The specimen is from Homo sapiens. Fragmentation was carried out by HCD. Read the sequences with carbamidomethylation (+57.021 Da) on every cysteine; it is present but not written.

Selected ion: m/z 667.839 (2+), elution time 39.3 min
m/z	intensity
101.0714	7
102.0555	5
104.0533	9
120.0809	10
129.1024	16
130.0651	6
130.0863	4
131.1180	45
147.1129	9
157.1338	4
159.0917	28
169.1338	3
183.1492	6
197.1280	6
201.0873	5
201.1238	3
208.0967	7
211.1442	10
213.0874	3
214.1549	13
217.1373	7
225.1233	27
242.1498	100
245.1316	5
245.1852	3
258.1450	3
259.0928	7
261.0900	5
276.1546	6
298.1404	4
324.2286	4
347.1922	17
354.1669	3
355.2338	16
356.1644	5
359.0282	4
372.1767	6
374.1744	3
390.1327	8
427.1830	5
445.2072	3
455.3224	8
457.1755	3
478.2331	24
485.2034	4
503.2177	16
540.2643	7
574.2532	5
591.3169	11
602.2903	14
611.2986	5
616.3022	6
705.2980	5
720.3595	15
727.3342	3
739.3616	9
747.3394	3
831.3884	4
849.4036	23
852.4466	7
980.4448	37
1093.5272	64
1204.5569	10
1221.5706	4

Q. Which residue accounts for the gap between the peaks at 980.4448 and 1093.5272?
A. A gap of 113.0824 fits leucine or isoleucine (L/I), residue mass 113.0841.

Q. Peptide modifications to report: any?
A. No, there is none to report.

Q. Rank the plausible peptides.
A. IQLMEEIMAEK
Confidence: 99%

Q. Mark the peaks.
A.
  101.0714 immonium Q
  102.0555 immonium E
  104.0533 immonium M
  129.1024 y1-H2O+
  130.0863 y1-NH3+
  147.1129 y1+
  201.0873 int AE
  214.1549 a2+
  217.1373 int LM-CO
  225.1233 b2-NH3+
  242.1498 b2+
  245.1316 int LM
  258.1450 y2-H2O+
  259.0928 int EE
  261.0900 int ME
  276.1546 y2+
  347.1922 y3+
  354.1669 int EEI-H2O
  355.2338 b3+
  356.1644 int LME-H2O
  372.1767 int EEI
  374.1744 int LME
  390.1327 int MEE
  478.2331 y4+
  503.2177 int LMEE
  591.3169 y5+
  602.2903 y10-H2O++
  611.2986 y10++
  720.3595 y6+
  727.3342 b6-NH3+
  831.3884 y7-H2O+
  849.4036 y7+
  980.4448 y8+
  1093.5272 y9+
  1204.5569 y10-NH3+

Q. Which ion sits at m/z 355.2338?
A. The peak at m/z 355.2338 is the ion b3+, which here means the first 3 residues (IQL), charge 1+.